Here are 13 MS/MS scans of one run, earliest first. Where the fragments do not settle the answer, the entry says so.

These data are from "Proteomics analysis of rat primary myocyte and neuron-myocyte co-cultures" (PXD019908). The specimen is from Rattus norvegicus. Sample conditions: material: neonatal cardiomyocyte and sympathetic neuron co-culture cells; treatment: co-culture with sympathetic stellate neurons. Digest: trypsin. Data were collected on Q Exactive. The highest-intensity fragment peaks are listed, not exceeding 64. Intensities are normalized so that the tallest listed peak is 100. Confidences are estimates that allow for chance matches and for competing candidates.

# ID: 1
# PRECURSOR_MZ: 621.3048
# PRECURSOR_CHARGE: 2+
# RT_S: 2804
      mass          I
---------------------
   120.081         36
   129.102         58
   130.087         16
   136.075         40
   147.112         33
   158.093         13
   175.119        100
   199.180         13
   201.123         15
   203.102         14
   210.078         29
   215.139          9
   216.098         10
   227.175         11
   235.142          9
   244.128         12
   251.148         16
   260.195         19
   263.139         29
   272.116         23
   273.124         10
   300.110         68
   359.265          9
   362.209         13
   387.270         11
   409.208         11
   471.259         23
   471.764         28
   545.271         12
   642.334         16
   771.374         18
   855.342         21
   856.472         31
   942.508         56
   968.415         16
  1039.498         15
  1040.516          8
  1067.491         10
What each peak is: 175.119: y1 +R | 387.270: y3 +LV | 942.508: y8 | 300.110: b2 +C(pyrocam)R | 855.342: b7 | 968.415: b8 +L | 1067.491: b9 +V | 158.093: y1-NH3 | 272.116: a2 | 1039.498: a9
Likeliest peptide: C(pyrocam)RPSNQELVR
Probability: 40%
Not ruled out: none

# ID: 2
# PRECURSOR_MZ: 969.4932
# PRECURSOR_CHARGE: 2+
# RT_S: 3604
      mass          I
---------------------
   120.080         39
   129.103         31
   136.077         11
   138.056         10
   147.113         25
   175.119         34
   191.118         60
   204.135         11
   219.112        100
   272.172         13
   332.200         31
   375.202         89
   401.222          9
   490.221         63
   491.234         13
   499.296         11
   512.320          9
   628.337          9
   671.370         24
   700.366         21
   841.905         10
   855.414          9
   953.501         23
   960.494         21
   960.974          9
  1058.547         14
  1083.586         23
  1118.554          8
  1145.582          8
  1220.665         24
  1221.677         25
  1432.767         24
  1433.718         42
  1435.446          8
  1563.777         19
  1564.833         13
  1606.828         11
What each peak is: 147.113: y1 +K | 204.135: y2 +G | 375.202: y4 +GN | 490.221: y5 +N(deam) | 700.366: y7 +PI | 1083.586: y10 +LNR | 1220.665: y11 +H | 219.112: b2 +AF | 332.200: b3 +L | 855.414: b8 | 1563.777: b14 | 129.103: y1-H2O | 401.222: b4-H2O | 191.118: a2 | 960.494: prec-H2O++ | 960.974: prec-NH3++ | 120.080: imm. F | 1221.677: y11 M+1
Likeliest peptide: AFLSSPDHLNRPIN(deam)GNGK
Probability: 98%
Not ruled out: none

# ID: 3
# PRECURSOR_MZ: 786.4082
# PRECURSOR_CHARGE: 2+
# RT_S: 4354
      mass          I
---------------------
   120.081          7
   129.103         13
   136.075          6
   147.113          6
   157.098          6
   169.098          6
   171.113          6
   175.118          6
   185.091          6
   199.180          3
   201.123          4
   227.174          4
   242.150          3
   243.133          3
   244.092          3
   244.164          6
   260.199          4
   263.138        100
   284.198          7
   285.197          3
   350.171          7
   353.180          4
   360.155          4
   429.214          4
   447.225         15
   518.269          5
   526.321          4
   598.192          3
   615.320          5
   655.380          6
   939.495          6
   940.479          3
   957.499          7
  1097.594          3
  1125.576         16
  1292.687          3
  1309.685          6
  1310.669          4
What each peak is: 263.138: y2 +PF | 350.171: y3 +S | 447.225: y4 +P | 518.269: y5 +A | 615.320: y6 +P | 655.380: b6 | 957.499: b10 | 1125.576: b12 +PA | 1309.685: b14 +PS | 429.214: y4-H2O | 939.495: b10-H2O | 940.479: b10-NH3 | 1097.594: a12 | 157.098: internal-SP-CO | 169.098: internal-PA | 171.113: internal-LG | 185.091: internal-SP | 242.150: internal-ALG | 244.092: internal-NE | 353.180: internal-SPAP | 120.081: imm. F
Likeliest peptide: KVNEALGGTSPAPSPF
Probability: 90%
Not ruled out: none

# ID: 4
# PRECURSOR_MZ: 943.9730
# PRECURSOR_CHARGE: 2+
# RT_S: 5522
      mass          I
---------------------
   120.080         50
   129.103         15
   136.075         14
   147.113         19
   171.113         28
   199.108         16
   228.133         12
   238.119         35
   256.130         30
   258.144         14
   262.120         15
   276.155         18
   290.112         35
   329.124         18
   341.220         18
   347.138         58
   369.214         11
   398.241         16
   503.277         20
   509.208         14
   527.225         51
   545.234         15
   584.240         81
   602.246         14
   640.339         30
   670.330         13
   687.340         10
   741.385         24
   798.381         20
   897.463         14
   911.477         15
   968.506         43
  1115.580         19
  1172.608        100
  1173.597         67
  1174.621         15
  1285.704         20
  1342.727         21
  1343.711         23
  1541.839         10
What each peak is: 147.113: y1 +K | 276.155: y2 +E | 503.277: y4 +QV | 640.339: y5 +H | 741.385: y6 +T | 911.477: y8 +GL | 968.506: y9 +G | 1115.580: y10 +F | 1172.608: y11 +G | 1285.704: y12 +I | 1342.727: y13 +G | 290.112: b2 +(fo)-NF | 347.138: b3 +G | 545.234: b5 +PT | 602.246: b6 +G | 129.103: y1-H2O | 258.144: y2-H2O | 329.124: b3-H2O | 527.225: b5-H2O | 584.240: b6-H2O | 262.120: a2 | 171.113: internal-GI | 199.108: internal-PT | 228.133: internal-QV | 238.119: internal-GPT-H2O | 256.130: internal-GPT | 369.214: internal-PTGI | 120.080: imm. F
Likeliest peptide: (fo)-NFGPTGIGFGGLTHQVEK
Probability: 90%
Not ruled out: none

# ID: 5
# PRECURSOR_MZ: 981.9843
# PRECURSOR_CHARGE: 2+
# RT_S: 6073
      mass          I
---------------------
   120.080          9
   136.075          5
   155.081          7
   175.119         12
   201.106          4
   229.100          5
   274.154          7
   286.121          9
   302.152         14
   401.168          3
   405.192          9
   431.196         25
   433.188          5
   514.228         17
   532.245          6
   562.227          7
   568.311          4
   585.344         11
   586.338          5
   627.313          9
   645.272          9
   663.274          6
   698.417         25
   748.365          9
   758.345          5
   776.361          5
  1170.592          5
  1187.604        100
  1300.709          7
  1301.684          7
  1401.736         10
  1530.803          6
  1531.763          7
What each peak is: 175.119: y1 +R | 698.417: y6 | 1187.604: y10 | 1401.736: y12 +TI | 229.100: b2 +MP | 286.121: b3 +G | 433.188: b4 +F | 562.227: b5 +E | 663.274: b6 +T | 776.361: b7 +I | 568.311: y5-NH3 | 1170.592: y10-NH3 | 645.272: b6-H2O | 758.345: b7-H2O | 201.106: a2 | 405.192: a4 | 748.365: a7 | 155.081: internal-PG | 302.152: internal-PGF | 120.080: imm. F | 136.075: imm. Y
Likeliest peptide: MPGFETIPYNDLPALER
Probability: 99%
Not ruled out: none

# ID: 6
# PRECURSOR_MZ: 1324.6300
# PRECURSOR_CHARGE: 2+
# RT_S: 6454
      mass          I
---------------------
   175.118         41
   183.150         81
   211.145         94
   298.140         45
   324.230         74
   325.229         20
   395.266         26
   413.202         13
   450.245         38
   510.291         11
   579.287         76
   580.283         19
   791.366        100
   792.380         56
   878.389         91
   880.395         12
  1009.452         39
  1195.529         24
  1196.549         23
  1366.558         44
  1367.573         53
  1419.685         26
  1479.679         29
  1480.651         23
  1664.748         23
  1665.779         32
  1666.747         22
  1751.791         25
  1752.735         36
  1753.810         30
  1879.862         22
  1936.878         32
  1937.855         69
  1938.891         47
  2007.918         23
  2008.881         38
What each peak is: 175.118: y1 +R | 450.245: y3 +FQ | 579.287: y4 +E | 791.366: y6 +PD | 878.389: y7 +S | 1009.452: y8 +M | 1195.529: y9 +W | 1367.573: y11 +GN(deam) | 1480.651: y12 +L | 1752.735: y15 +SGQ | 1937.855: y18 +GGA | 2008.881: y19 +A | 413.202: b4 | 298.140: b3-H2O | 1936.878: b20-NH3 | 183.150: internal-PL-CO | 211.145: internal-PL | 324.230: internal-PLL | 395.266: internal-PLLA
Likeliest peptide: DTVPLLAGGASGQLGN(deam)WMSPDEFQR as its M+1 isotope
Probability: 90%
Not ruled out: none

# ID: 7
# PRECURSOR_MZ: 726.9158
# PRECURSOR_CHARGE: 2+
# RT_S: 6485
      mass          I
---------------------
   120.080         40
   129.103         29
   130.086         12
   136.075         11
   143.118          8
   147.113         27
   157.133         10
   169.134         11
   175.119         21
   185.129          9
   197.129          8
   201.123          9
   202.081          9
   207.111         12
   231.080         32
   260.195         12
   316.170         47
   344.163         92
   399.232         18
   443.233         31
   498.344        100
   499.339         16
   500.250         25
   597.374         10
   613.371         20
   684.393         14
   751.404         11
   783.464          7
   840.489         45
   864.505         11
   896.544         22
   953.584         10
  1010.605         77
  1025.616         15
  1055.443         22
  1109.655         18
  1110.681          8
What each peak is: 147.113: y1 +K | 260.195: y2 +L | 597.374: y5 +HSI | 684.393: y6 +S | 783.464: y7 +V | 840.489: y8 +G | 953.584: y9 +L | 1010.605: y10 +G | 1109.655: y11 +V | 231.080: b2 +(fo)-MA | 344.163: b3 +L | 443.233: b4 +V | 500.250: b5 +G | 129.103: y1-H2O | 130.086: y1-NH3 | 751.404: b8-H2O | 316.170: a3 | 157.133: internal-AL-CO | 185.129: internal-AL | 201.123: internal-SI
Likeliest peptide: (fo)-MALVGLGVSHSILK
Probability: 90%
Not ruled out: none

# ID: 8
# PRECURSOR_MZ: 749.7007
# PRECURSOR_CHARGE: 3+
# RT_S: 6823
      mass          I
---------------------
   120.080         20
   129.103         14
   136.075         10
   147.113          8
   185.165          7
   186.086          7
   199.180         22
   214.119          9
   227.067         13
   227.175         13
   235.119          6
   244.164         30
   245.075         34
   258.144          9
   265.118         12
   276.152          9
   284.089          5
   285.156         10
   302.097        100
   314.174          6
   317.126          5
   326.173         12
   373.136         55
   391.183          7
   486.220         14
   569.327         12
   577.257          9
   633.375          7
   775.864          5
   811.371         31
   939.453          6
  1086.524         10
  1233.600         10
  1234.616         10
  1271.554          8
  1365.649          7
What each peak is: 147.113: y1 +K | 276.152: y2 +E | 391.183: y3 +D | 577.257: y4 +W | 811.371: y6 +PH | 939.453: y7 +K | 1086.524: y8 +F | 1233.600: y9 +F | 245.075: b2 +(fo)-TD | 302.097: b3 +G | 373.136: b4 +A | 486.220: b5 +L | 129.103: y1-H2O | 258.144: y2-H2O | 227.067: b2-H2O | 284.089: b3-H2O | 186.086: internal-NA | 199.180: internal-LL-CO | 214.119: internal-VN | 227.175: internal-LL | 235.119: internal-PH | 285.156: internal-VNA | 317.126: internal-NAM | 120.080: imm. F
Likeliest peptide: (fo)-TDGALLVNAMFFKPHWDEK
Probability: 90%
Not ruled out: none

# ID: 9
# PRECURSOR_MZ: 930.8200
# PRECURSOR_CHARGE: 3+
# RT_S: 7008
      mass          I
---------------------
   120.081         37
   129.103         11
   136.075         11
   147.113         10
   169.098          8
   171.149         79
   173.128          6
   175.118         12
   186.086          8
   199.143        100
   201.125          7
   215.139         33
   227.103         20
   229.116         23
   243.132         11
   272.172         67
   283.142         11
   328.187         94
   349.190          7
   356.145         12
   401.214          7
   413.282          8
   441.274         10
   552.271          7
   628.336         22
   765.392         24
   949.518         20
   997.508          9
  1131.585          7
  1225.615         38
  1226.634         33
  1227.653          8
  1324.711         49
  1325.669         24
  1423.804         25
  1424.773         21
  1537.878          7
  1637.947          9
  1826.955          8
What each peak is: 175.118: y1 +R | 272.172: y2 +P | 401.214: y3 +E | 628.336: y5 +NL | 765.392: y6 +H | 949.518: y8 +AL | 1225.615: y10 +FE | 1324.711: y11 +V | 199.143: b2 +VV | 328.187: b3 +E | 441.274: b4 +I | 171.149: a2 | 186.086: internal-AN | 215.139: internal-TL | 227.103: internal-PE | 229.116: internal-VE | 243.132: internal-EI | 356.145: internal-PEE | 120.081: imm. F
Likeliest peptide: VVEIANGNPEETLVVFEALHNLEPR as its M+1 isotope
Probability: 70%
Not ruled out: VVEIAN(deam)GNPEETLVVFEALHNLEPR (confidence 15%)

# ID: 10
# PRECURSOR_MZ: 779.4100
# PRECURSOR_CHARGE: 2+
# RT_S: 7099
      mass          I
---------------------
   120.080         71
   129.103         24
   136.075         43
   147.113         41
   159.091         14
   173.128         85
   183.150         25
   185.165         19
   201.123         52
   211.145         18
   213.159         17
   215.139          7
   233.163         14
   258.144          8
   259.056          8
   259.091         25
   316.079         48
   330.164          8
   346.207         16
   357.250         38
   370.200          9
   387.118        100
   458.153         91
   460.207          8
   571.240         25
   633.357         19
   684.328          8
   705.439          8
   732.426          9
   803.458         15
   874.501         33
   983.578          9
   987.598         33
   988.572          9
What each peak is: 147.113: y1 +K | 346.207: y3 +AQ | 633.357: y6 +SSI | 732.426: y7 +V | 803.458: y8 +A | 874.501: y9 +A | 987.598: y10 +L | 259.056: b2 +(fo)-DD | 316.079: b3 +G | 387.118: b4 +A | 458.153: b5 +A | 571.240: b6 +I | 684.328: b7 +L | 129.103: y1-H2O | 258.144: y2-NH3 | 173.128: internal-SI-CO | 201.123: internal-SI
Likeliest peptide: (fo)-DDGAAILAAVSSIAQK
Probability: 90%
Not ruled out: none

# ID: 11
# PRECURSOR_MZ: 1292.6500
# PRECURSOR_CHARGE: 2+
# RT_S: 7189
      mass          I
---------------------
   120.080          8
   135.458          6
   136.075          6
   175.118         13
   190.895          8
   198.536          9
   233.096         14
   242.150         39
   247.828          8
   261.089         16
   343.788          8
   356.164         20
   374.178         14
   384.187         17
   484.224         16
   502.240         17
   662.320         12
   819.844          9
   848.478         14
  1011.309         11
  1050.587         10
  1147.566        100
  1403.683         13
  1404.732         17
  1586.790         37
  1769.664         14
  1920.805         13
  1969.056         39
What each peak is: 175.118: y1 +R | 848.478: y7 | 1147.566: y10 +PSD | 261.089: b2 +EM | 374.178: b3 +I | 502.240: b4 +Q | 356.164: b3-H2O | 484.224: b4-H2O | 233.096: a2 | 242.150: internal-IQ | 384.187: internal-PGTQ | 120.080: imm. F
Likeliest peptide: EMIQLPGTQPILDPSDFLGLQDR as its M+1 isotope
Probability: 45%
Not ruled out: EMIQLPGTQ(deam)PILDPSDFLGLQDR (confidence 40%)

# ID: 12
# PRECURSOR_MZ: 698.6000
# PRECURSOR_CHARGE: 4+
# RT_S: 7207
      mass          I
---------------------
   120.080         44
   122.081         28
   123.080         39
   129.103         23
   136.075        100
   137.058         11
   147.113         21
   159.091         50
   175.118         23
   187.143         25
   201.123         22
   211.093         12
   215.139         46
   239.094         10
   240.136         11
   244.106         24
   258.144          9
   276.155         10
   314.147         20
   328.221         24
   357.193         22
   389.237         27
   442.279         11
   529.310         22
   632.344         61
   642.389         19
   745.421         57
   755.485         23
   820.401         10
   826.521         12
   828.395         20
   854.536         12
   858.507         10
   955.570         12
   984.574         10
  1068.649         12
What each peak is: 147.113: y1 +K | 276.155: y2 +E | 389.237: y3 +L | 632.344: y5 +GW | 745.421: y6 +L | 858.507: y7 +I | 828.395: b15++ | 129.103: y1-H2O | 258.144: y2-H2O | 201.123: internal-SL | 244.106: internal-GW | 357.193: internal-LGW | 120.080: imm. F | 136.075: imm. Y | 159.091: imm. W
Likeliest peptide: QEAHFSLVHYAGTVDYNILGWLEK as its M+1 isotope
Probability: 70%
Not ruled out: QEAHFSLVHYAGTVDYN(deam)ILGWLEK (confidence 20%)

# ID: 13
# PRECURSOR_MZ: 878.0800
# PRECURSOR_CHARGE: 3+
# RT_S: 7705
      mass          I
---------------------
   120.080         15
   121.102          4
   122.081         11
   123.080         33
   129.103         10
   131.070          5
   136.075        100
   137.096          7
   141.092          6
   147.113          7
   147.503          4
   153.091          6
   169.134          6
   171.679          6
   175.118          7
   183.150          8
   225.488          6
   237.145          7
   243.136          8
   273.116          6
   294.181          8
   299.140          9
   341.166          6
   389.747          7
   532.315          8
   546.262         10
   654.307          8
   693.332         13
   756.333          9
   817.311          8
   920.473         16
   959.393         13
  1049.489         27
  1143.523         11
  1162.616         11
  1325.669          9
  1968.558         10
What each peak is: 147.113: y1 +K | 294.181: y2 +F | 546.262: y4 +HD | 693.332: y5 +F | 920.473: y7 +NL | 1049.489: y8 +E | 1325.669: y10 +YI | 959.393: b9 | 1143.523: b11 +LA | 129.103: y1-H2O | 120.080: imm. F | 136.075: imm. Y
Likeliest peptide: EAGSQKDENLAYYIENLFHDFK as its M+1 isotope
Probability: 90%
Not ruled out: none